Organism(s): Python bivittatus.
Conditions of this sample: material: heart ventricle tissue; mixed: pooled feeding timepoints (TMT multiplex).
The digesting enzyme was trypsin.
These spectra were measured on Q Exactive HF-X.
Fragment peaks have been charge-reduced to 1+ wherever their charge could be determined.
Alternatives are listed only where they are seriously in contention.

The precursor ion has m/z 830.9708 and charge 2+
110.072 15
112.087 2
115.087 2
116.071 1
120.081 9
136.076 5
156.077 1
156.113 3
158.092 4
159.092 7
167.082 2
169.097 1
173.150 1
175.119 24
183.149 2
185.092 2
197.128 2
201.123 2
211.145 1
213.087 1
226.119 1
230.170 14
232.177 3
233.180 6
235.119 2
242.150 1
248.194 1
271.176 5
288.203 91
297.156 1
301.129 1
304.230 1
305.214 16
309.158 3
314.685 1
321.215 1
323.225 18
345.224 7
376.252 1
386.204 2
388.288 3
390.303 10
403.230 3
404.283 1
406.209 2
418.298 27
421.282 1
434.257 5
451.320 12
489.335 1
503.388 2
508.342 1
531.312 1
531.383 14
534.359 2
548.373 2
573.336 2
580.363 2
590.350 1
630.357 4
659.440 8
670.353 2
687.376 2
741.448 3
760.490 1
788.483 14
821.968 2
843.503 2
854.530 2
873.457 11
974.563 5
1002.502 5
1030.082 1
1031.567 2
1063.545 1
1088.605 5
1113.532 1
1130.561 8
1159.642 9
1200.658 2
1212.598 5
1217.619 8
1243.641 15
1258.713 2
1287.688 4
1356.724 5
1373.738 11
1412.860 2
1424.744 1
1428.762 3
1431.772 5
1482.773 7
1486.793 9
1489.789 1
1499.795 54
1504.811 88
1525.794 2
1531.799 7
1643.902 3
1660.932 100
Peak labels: 175.119 = y1 +R | 288.203 = y2 +L | 403.230 = y3 +D | 573.336 = y5 +AV | 687.376 = y6 +N | 873.457 = y7 +W | 1002.502 = y8 +E | 1130.561 = y9 +Q | 1243.641 = y10 +I | 418.298 = b1 +(tmtpro)-L | 531.383 = b2 +I | 659.440 = b3 +Q | 788.483 = b4 +E | 974.563 = b5 +W | 1088.605 = b6 +N | 1159.642 = b7 +A | 1258.713 = b8 +V | 1373.738 = b9 +D | 158.092 = y1-NH3 | 271.176 = y2-NH3 | 386.204 = y3-NH3 | 670.353 = y6-NH3 | 1113.532 = y9-NH3 | 390.303 = a1 | 503.388 = a2 | 760.490 = a4 | 821.968 = prec-H2O 2+ | 1660.932 = prec | 112.087 = imm(R-NH3) | 159.092 = imm(W) | 305.214 = intact tag
Candidates, best first: {"(tmtpro)-LIQEWNAVDLR": "99%"}
Modified residues: a TMTpro tag on the N-terminus
Elemental formula: C69[13C]7H122N18[15N]2O21
Mass error: +0.1 ppm
Protein's organism: Python bivittatus
Observed mass: 1659.927 Da
Stretches of unproven order: none